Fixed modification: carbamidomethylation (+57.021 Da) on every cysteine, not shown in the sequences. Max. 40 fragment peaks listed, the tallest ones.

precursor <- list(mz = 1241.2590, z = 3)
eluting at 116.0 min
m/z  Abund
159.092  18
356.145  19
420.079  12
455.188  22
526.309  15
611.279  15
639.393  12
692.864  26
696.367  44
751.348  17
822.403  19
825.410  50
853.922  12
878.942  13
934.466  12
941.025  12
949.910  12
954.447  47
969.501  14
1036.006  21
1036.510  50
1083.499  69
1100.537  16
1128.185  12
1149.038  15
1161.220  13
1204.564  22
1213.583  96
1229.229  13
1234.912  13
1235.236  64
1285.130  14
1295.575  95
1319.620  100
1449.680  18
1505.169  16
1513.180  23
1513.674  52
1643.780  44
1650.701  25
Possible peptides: {"ADIRIKEEEPDPEEWQLSGDSTLNTNDLTHLR": "high"}
Mods: none; Precursor mass error: -8.5 ppm; Intensity explained: 48%; Cleavages seen: 11 of 31; Protein match: Transcription factor Sp3 (SP3, Q02447); Residues: 546-577; Taxon: Homo sapiens
Peak labels: imm W 159.092 | int EEP 356.145 | y4 526.309 | y5 639.393 | y12 2+ 692.864 | y15 2+ 822.403 | y16 2+ 878.942 | y17-NH3 2+ 934.466 | y8 969.501 | y18 2+ 1036.006 | y18 2+ 13C 1036.510 | y19 2+ 1100.537 | b21-NH3 2+ 1204.564 | y21 2+ 1213.583 | y23 2+ 1319.620 | y26 2+ 1513.180 | y26 2+ 13C 1513.674 | y15 1643.780

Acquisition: Sample origin: Homo sapiens. Conditions of this sample: strain: U2OS; material: cells; method: Q Exactive HF. Spectra were acquired by HCD fragmentation.